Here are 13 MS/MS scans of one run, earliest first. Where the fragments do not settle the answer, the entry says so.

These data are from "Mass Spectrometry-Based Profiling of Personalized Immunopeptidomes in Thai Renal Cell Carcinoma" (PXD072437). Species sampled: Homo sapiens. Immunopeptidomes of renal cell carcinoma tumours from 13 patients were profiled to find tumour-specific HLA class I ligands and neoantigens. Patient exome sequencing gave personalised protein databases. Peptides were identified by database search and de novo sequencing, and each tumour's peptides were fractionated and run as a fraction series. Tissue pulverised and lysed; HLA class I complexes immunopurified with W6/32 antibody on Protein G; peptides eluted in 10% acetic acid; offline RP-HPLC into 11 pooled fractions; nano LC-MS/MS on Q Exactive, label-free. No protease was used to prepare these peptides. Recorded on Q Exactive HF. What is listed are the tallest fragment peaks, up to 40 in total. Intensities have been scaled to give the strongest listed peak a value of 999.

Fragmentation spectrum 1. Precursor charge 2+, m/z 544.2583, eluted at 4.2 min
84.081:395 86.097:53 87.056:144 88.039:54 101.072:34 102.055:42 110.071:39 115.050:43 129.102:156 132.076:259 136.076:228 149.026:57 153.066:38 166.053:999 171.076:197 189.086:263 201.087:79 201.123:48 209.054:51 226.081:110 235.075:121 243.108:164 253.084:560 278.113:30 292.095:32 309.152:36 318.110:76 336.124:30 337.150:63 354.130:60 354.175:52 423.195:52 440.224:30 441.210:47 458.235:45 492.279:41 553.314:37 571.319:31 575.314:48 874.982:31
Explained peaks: 166.053 = y1+ +M[+15.9949], 253.084 = y2+ +S, 354.130 = y3+ +T, 243.108 = b2+ +NQ, 458.235 = b4+ +KS, 571.319 = b5+ +L, 102.055 = y1-CH4SO+, 189.086 = y2-CH4SO+, 235.075 = y2-H2O+, 336.124 = y3-H2O+, 226.081 = b2-NH3+, 354.175 = b3-NH3+, 440.224 = b4-H2O+, 441.210 = b4-NH3+, 553.314 = b5-H2O+, 87.056 = a1+, 201.123 = SL internal, 492.279 = KSLY internal, 84.081 = immonium K-NH3, 86.097 = immonium L/I, 101.072 = immonium Q, 136.076 = immonium Y
Call: NQKSLYTSM[+15.9949]
Posterior probability: 99%
Protein: Unconventional myosin-Ie (MYO1E, Q12965)

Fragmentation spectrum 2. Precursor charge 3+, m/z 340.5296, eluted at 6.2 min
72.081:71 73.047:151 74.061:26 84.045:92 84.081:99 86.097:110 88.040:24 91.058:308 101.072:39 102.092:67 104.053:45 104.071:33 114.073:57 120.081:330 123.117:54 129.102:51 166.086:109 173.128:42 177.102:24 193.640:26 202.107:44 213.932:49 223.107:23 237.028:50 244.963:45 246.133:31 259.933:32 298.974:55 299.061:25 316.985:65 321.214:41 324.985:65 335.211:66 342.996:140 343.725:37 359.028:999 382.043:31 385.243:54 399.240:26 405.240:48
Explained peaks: 166.086 = y1+ +F, 223.107 = y2+ +G, 335.211 = b6++, 399.240 = b7++ +Q, 74.061 = immonium T, 84.045 = immonium Q-NH3, 86.097 = immonium L/I, 101.072 = immonium Q, 120.081 = immonium F
Call: RTRIAAQGF
Posterior probability: 55%

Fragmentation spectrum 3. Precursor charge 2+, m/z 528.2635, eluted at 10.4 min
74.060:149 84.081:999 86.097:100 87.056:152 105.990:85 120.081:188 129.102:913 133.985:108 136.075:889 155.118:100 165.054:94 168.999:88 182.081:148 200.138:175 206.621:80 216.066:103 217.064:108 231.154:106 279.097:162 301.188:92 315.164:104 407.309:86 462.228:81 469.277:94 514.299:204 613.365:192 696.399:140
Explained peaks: 182.081 = y1+ +Y, 200.138 = b2+ +KA, 301.188 = b3+ +T, 514.299 = b5+ +NV, 613.365 = b6+ +V, 279.097 = y2-NH3+, 696.399 = b7-CH4SO+, 315.164 = TNV internal, 74.060 = immonium T, 84.081 = immonium K-NH3, 87.056 = immonium N, 136.075 = immonium Y
Call: KATNVVM[+15.9949]NY
Posterior probability: 95%
Protein: Clathrin interactor 1 (CLINT1, Q14677)

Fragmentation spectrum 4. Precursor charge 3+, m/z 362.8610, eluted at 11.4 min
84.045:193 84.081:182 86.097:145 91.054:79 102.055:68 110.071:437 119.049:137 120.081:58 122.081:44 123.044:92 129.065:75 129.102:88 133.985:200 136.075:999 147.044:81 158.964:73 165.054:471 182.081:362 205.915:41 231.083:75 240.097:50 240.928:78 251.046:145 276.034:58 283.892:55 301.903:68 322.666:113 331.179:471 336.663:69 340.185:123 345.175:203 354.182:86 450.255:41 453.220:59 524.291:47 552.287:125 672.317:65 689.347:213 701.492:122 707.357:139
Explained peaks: 340.185 = b6++, 240.097 = b2-NH3+, 331.179 = b6-H2O++, 84.045 = immonium Q-NH3, 86.097 = immonium L/I, 110.071 = immonium H, 136.075 = immonium Y
Call: QQALHTVQY-[-0.9840]
Posterior probability: 30%
Could also be: TVKEEDPGVL (5%)
Different peptides fit this precursor.

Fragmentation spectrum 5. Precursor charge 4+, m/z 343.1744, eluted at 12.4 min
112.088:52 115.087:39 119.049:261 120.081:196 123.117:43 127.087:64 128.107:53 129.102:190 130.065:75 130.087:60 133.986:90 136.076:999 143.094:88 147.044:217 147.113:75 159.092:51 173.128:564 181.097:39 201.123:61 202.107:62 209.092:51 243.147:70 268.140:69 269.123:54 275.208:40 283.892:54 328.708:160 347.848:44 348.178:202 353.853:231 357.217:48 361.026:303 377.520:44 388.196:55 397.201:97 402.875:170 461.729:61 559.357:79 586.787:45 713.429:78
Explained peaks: 461.729 = y6++, 402.875 = y8+++ +QR, 112.088 = immonium R-NH3, 120.081 = immonium F, 136.076 = immonium Y, 159.092 = immonium W
Call: YQRWREERF
Posterior probability: 90%
Protein: Transmembrane emp24 domain-containing protein 9 (TMED9, Q9BVK6)

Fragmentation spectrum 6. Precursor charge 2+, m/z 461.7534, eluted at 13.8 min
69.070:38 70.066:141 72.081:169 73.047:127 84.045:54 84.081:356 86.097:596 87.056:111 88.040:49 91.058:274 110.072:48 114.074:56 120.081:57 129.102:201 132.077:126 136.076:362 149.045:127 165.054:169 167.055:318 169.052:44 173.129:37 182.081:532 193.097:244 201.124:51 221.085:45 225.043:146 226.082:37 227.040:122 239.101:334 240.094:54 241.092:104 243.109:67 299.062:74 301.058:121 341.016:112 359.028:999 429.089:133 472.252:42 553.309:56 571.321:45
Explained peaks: 182.081 = y1+ +Y, 239.101 = y2+ +G, 243.109 = b2+ +NQ, 472.252 = b4+ +KT, 571.321 = b5+ +V, 226.082 = b2-NH3+, 553.309 = b5-H2O+, 87.056 = a1+, 72.081 = immonium V, 84.045 = immonium Q-NH3, 84.081 = immonium K-NH3, 86.097 = immonium L/I, 136.076 = immonium Y
Call: NQKTVIGY
Posterior probability: 90%
Protein: Calcium homeostasis modulator protein 5 (CALHM5, Q8N5C1)

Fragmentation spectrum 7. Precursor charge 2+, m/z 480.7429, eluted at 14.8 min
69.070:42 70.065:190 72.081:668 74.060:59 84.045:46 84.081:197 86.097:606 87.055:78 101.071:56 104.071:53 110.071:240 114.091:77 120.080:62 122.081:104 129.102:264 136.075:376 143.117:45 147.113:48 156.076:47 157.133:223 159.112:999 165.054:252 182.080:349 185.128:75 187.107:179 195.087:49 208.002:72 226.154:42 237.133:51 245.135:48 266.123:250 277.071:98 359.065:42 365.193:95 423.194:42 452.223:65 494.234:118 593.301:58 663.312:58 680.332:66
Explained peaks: 182.080 = y1+ +Y, 187.107 = b2+ +SV, 452.223 = b5+ +AGH, 680.332 = b7+ +VE, 159.112 = a2+, 195.087 = GH internal, 237.133 = HV internal, 266.123 = AGH internal, 365.193 = VAGH internal, 72.081 = immonium V, 84.045 = immonium E-H2O, 110.071 = immonium H, 136.075 = immonium Y
Call: SVAGHVEVY
Posterior probability: 85%
Could also be: IDHQVSVY (5%)
Different peptides fit this precursor.
Protein: E3 ubiquitin-protein ligase TRIM56 (TRIM56, Q9BRZ2)

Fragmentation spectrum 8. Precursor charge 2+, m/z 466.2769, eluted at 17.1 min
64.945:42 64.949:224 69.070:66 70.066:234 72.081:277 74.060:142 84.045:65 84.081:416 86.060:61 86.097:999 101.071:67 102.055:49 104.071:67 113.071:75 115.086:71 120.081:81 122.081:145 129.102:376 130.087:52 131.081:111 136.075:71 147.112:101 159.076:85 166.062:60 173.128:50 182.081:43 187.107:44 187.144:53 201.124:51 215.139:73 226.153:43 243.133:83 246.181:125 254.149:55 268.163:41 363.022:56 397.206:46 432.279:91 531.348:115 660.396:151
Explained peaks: 147.112 = y1+ +K, 246.181 = y2+ +V, 432.279 = y4+ +SV, 531.348 = y5+ +V, 660.396 = y6+ +E, 159.076 = b2+ +GT, 129.102 = y1-H2O+, 130.087 = y1-NH3+, 254.149 = b3-H2O+, 131.081 = a2+, 187.107 = VS internal, 187.144 = TI-CO internal, 215.139 = TI internal, 243.133 = IE internal, 72.081 = immonium V, 74.060 = immonium T, 84.045 = immonium E-H2O, 84.081 = immonium K-NH3, 86.097 = immonium L/I, 102.055 = immonium E
Call: GTIEVSVVK
Posterior probability: 95%
Protein: Inositol polyphosphate 4-phosphatase type II (INPP4B, O15327)

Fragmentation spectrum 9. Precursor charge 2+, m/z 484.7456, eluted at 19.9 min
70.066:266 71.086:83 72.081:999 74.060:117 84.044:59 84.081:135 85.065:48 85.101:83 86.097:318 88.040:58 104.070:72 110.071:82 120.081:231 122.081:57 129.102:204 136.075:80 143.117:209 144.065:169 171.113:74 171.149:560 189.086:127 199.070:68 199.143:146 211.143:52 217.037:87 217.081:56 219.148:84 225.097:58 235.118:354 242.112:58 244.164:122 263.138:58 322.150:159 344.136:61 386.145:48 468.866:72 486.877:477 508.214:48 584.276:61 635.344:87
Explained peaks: no assignments
Call: no reliable match

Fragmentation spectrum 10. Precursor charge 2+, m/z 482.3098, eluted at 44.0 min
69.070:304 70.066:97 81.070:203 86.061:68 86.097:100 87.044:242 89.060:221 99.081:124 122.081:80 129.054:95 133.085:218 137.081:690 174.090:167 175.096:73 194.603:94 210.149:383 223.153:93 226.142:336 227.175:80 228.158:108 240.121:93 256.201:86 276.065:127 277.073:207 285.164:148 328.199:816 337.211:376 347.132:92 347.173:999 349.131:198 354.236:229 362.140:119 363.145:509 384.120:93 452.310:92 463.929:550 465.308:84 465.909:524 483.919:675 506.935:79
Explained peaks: no assignments
Call: no confident match

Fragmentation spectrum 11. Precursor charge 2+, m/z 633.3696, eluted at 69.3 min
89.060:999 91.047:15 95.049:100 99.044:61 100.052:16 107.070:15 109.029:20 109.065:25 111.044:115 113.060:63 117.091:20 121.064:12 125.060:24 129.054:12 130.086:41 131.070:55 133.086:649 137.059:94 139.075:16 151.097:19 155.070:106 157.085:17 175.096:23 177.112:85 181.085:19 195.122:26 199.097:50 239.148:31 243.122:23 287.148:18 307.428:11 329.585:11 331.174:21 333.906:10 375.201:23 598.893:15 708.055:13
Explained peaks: no assignments
Call: no confident match

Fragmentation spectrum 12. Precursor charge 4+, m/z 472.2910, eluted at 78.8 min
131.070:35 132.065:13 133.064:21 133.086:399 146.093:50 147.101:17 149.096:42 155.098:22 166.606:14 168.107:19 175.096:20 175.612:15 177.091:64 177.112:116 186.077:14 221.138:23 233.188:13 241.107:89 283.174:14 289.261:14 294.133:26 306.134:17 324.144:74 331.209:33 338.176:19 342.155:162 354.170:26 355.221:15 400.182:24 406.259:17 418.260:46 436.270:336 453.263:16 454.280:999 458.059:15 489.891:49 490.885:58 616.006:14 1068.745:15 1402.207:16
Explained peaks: no assignments
Call: not identified

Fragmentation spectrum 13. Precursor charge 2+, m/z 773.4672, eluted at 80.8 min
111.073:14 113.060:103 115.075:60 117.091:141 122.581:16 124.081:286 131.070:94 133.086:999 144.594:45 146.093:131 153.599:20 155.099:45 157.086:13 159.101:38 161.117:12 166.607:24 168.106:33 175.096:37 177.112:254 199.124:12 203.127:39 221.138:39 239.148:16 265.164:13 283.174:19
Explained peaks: no assignments
Call: unassigned